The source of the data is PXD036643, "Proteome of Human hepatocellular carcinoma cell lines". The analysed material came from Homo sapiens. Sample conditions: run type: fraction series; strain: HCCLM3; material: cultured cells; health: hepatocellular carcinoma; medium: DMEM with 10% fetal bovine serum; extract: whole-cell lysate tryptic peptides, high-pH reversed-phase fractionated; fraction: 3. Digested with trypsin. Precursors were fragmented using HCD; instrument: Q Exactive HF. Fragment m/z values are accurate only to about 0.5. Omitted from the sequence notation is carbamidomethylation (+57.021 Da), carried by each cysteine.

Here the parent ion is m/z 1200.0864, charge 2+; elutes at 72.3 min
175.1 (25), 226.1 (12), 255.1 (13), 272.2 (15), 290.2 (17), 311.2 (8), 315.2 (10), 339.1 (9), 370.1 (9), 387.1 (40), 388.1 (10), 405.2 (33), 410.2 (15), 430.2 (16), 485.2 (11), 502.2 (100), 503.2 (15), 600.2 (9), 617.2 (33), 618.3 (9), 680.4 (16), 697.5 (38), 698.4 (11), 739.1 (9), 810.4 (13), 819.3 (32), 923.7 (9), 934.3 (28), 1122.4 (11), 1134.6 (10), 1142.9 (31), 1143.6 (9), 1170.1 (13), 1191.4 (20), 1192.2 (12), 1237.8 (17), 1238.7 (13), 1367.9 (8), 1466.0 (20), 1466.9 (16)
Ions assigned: y1 at 175.1 | b2-NH3 at 255.1 | b2 at 272.2 | b3-NH3 at 370.1 | b3 at 387.1 | b3 iso1 at 388.1 | b4-NH3 at 485.2 | b4 at 502.2 | b4 iso1 at 503.2 | b5-NH3 at 600.2 | b5 at 617.2 | b5 iso1 at 618.3 | y7-NH3 at 680.4 | y7 at 697.5 | y7 iso1 at 698.4 | y8 at 810.4 | b7 at 819.3 | y9 at 923.7 | b8 at 934.3 | y21^2 at 1142.9 | parent-H2O^2 at 1191.4 | y12 at 1237.8 | y12 iso1 at 1238.7 | y14 at 1466.0 | y14 iso1 at 1466.9
ID: DRDN[Deamidated]DSDDVESNLLLPAGIALR
Match confidence: 0.98
Modifications: deamidation on N4 | Precursor mass error: -1.2 ppm | Explained intensity: 74% | Protein: Myoferlin (MYOF, Q9NZM1) | Protein positions: 335-356 | Precursor neutral mass: 2398.158 Da